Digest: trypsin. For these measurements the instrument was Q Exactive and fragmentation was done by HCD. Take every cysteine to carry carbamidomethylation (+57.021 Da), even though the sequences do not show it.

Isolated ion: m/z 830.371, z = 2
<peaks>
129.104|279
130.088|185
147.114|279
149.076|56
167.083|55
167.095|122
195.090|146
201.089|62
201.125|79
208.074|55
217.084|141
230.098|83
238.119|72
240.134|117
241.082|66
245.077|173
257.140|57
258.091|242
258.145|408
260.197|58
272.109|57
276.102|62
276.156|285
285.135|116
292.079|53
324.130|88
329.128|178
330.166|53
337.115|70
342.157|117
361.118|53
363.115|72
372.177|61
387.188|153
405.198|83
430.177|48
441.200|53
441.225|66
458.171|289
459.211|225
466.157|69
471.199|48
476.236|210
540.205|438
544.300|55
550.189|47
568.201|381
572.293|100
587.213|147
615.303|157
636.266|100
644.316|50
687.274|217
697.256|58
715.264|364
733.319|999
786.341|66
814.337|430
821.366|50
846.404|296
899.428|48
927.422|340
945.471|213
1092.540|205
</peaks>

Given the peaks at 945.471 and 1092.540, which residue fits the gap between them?
The peaks are 147.069 apart, matching phenylalanine (F) with residue mass 147.068.

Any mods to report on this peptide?
Yes, the peptide is modified: deamidation on Q3.

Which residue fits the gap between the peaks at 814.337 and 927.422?
The interval measures 113.085 and matches leucine or isoleucine (L/I), residue mass 113.084.

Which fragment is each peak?
* 733.32 = y6
* 540.21 = a5
* 814.34 = b7
* 258.15 = y2-H2O
* 568.20 = b5
* 715.26 = b6
* 927.42 = b8
* 846.40 = y7
* 458.17 = PCAE internal
* 276.16 = y2
* 129.10 = y1-H2O
* 147.11 = y1
* 258.09 = PC internal
* 459.21 = y4-NH3
* 687.27 = a6
* 945.47 = y8
* 476.24 = y4
* 1092.54 = y9
* 130.09 = y1-NH3
* 329.13 = PCA internal
* 245.08 = b2
* 615.30 = y10++
* 387.19 = y3-H2O
* 587.21 = PCAEE internal
* 195.09 = GH internal
* 217.08 = a2
* 167.10 = GH-CO internal
* 342.16 = GHF internal
* 285.14 = HF internal
* 636.27 = y5
* 324.13 = Q[Deamidated]GH internal
* 230.10 = PC-CO internal
* 405.20 = y3
* 786.34 = a7
* 441.23 = GHFV internal
* 201.09 = AE internal
* 697.26 = b6-H2O
* 257.14 = HF-CO internal
* 361.12 = CAE internal
* 821.37 = precursor-H2O++
* 899.43 = a8
* 471.20 = Q[Deamidated]GHF internal
* 550.19 = b5-H2O

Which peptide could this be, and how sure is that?
DEQ[Deamidated]GHFVLPCAEEK [0.95]